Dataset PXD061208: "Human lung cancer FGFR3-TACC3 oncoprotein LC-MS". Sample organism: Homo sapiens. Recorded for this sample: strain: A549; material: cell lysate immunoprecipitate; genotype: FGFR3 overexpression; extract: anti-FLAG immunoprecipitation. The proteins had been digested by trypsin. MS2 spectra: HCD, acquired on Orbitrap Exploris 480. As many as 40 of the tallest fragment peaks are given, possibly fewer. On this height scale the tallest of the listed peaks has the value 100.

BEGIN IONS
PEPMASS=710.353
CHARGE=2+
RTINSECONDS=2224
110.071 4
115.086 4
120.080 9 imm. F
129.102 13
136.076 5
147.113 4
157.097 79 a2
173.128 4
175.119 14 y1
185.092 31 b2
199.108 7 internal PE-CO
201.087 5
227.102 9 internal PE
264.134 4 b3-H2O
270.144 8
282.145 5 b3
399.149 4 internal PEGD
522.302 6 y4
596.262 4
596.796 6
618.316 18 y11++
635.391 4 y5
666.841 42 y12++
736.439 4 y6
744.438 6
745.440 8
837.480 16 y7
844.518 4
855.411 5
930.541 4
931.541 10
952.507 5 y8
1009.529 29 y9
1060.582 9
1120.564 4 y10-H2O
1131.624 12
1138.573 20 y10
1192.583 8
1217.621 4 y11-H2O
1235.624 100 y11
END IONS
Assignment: SPPEGDTTLFLSR (very likely)
Modified residues: none
Chemical formula: C62H98N16O22
Monoisotopic mass: 1418.7042 Da
Bonds covered: 10 of 12
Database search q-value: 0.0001
From protein: Death-inducer obliterator 1 (DIDO1, Q9BTC0)
Protein's organism: Homo sapiens